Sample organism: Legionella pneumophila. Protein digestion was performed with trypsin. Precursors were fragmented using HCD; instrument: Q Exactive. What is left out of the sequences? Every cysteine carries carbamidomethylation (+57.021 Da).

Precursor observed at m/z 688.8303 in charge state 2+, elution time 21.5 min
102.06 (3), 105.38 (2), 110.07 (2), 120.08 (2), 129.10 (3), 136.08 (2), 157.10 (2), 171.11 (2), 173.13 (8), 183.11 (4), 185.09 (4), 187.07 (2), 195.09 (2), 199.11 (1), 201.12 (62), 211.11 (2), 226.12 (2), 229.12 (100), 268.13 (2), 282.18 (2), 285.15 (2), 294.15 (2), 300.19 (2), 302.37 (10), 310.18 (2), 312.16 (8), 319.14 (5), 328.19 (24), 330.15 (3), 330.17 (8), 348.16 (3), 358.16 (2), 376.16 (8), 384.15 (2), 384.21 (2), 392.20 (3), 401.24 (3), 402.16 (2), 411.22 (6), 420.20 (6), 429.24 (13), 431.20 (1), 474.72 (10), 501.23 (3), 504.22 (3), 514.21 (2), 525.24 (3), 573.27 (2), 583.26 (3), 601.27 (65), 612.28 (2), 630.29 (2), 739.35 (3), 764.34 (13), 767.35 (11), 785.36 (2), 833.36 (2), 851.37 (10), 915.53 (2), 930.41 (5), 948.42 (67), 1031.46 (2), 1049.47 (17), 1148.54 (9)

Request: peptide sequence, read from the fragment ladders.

The neutral mass calculated from the precursor m/z 688.8303 and charge 2+ is 1375.646 Da.

y ions read from the C-terminal end; the starting point is water plus a proton (19.018):
y2 319.14: +300.12 = maybe H + Y, or N + W; order not shown
y3 376.16: +57.02 = G
y4 504.22: +128.06 = Q
y5 601.27: +97.05 = P
y6 764.34: +163.07 = Y
y7 851.37: +87.03 = S
y8 948.42: +97.05 = P
y9 1049.47: +101.05 = T
y10 1148.54: +99.07 = V
Mass difference, last y ion to MH+: 228.11 = maybe D + L/I, or E + V; order not shown

The b series goes from the N-terminus, and its starting value is a proton (1.007):
b2 229.12: +228.11 = maybe D + L/I, or E + V, or M + P; order not shown
b3 328.19: +99.07 = V
b4 429.24: +101.05 = T

Combined: <gap 228.11>VTPSYPQG<gap 300.12>. These steps give only the mass of each gap.

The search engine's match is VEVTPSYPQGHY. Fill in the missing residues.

VE accounts for the 228.11 gap (calc. 228.111).
HY accounts for the 300.12 gap (calc. 300.122).
Its calculated mass is 1375.641 Da, and the precursor gives 1375.646.

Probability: 99%
Fragment ions: 229.12: b2; 948.42: y8; 601.27: y5; 201.12: a2; 328.19: b3; 1049.47: y9; 764.34: y6; 429.24: b4; 851.37: y7; 474.72: y8^2; 1148.54: y10; 376.16: y3; 312.16: internal-EVT-H2O; 330.17: internal-EVT; 420.20: internal-PQGH; 411.22: b4-H2O; 930.41: y8-H2O; 319.14: y2; 185.09: internal-PS; 330.15: internal-PSY-H2O; 348.16: internal-PSY; 102.06: E immonium; 504.22: y4; 401.24: a4; 525.24: y9^2; 211.11: b2-H2O; 136.08: Y immonium; 110.07: H immonium; 300.19: a3; 573.27: internal-PSYPQ; 171.11: internal-TP-CO; 157.10: internal-PS-CO; 833.36: y7-H2O; 630.29: y11-H2O^2; 226.12: internal-PQ; 195.09: internal-GH; 1031.46: y9-H2O; 310.18: b3-H2O; 199.11: internal-TP